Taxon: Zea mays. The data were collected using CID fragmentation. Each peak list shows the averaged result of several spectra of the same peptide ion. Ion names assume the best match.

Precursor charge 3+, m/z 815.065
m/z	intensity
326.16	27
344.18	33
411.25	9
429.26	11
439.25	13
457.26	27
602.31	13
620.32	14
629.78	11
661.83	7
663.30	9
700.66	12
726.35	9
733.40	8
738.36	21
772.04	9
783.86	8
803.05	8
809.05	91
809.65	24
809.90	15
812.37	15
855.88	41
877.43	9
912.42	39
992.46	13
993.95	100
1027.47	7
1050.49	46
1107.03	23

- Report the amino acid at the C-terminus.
  It is lysine (K).

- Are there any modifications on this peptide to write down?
  No, nothing to report.

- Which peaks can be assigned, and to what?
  {"326.16": "b3-18", "344.18": "b3", "429.26": "a4", "439.25": "b4-18", "457.26": "b4", "602.31": "b5-18", "620.32": "b5", "629.78": "y10(2+)", "661.83": "b11(2+)", "700.66": "y17(3+)", "726.35": "b12(2+)", "733.40": "b6", "738.36": "y18(3+)", "772.04": "y19(3+)", "783.86": "b13(2+)", "809.05": "parent-18(3+)", "812.37": "y13(2+)", "855.88": "y14(2+)", "877.43": "y7", "912.42": "y15(2+)", "992.46": "y8", "993.95": "y16(2+)", "1050.49": "y17(2+)", "1107.03": "y18(2+)"}

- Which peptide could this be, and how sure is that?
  {"ETLIYLSHLDHEDTEQQMLK": "very high, 99%"}